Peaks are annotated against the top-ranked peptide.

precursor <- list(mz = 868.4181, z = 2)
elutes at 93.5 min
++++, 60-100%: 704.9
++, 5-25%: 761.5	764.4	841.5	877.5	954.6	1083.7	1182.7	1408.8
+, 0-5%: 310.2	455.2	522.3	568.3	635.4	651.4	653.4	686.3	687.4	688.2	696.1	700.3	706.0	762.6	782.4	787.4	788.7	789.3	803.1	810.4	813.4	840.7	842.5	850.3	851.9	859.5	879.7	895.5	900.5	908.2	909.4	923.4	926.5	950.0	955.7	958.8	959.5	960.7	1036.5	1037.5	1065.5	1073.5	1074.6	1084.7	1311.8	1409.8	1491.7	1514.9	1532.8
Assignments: 810.4 = y7; 923.4 = y8 +I; 1036.5 = y9 +L; 700.3 = b6; 813.4 = b7 +L; 926.5 = b8 +I; 1073.5 = b9 +M[+15.9949]; 909.4 = b8-NH3; 1037.5 = y9+i
Matches: {"IDNEEVLIM[+15.9949]SESDIL": "90%"}
Modified residues: oxidation on M9
Error: -1.0 ppm
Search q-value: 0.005
Protein match: Co-chaperonin GroES (groES, P0A6G1)
Organism: Escherichia coli
Observed mass: 1734.822 Da
Cleavage: one end was not made by the enzyme

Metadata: Sample from Escherichia coli. Experimental condition: method: C18 nanoLC, Orbitrap Fusion Lumos, positive mode, DDA CID. Digest: trypsin. Fragmentation by CID. Fragment tolerance: 0.5 m/z.